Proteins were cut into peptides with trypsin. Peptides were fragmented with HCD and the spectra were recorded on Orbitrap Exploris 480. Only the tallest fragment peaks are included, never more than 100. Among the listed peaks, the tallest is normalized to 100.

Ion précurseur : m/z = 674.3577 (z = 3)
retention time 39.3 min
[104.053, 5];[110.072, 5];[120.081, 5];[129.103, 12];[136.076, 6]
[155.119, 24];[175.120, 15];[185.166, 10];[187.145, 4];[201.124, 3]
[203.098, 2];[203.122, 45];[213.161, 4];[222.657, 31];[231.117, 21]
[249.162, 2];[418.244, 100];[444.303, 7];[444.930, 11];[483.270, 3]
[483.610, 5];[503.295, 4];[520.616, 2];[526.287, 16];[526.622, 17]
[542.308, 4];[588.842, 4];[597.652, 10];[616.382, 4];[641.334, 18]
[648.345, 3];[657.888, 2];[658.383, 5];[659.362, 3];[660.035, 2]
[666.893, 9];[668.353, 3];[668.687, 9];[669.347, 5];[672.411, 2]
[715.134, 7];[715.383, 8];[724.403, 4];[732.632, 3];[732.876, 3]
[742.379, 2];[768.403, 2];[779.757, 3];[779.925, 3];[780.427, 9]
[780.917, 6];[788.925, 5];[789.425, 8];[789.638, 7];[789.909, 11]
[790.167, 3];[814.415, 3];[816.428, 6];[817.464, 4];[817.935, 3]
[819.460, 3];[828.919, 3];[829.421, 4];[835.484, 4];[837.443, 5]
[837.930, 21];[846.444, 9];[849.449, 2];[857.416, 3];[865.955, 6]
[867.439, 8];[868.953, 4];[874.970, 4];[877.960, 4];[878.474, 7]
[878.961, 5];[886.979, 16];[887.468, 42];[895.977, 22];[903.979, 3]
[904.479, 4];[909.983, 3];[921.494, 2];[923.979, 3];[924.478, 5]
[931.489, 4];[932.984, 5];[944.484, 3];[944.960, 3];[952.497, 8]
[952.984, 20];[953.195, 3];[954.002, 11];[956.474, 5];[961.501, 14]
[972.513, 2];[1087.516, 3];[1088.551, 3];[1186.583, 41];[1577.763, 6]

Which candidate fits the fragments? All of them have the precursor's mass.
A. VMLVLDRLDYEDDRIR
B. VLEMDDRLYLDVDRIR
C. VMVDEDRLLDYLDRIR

The answer is VMVDEDRLLDYLDRIR, option C.

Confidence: 99%
Annotated peaks: 104.053 imm M; 136.076 imm Y; 175.120 y1; 203.122 a2; 222.657 y3²⁺; 231.117 b2; 418.244 y6²⁺; 444.303 y3; 542.308 y4-NH3; 588.842 y9²⁺; 597.652 y14³⁺; 641.334 y15³⁺; 657.888 y10-H2O²⁺; 658.383 y10-NH3²⁺; 666.893 y10²⁺; 668.353 p-H2O³⁺; 668.687 p-NH3³⁺; 672.411 y5; 724.403 y11²⁺; 779.925 y12-H2O²⁺; 788.925 y12²⁺; 789.425 y12²⁺ 13C; 817.464 y6-H2O; 835.484 y6; 837.443 y13-H2O²⁺; 837.930 y13-NH3²⁺; 846.444 y13²⁺; 867.439 b14²⁺; 886.979 y14-H2O²⁺; 887.468 y14-NH3²⁺; 895.977 y14²⁺; 923.979 b15²⁺; 924.478 b15²⁺ 13C; 952.497 y15-H2O²⁺; 952.984 y15-NH3²⁺; 961.501 y15²⁺; 1186.583 b10; 1577.763 b13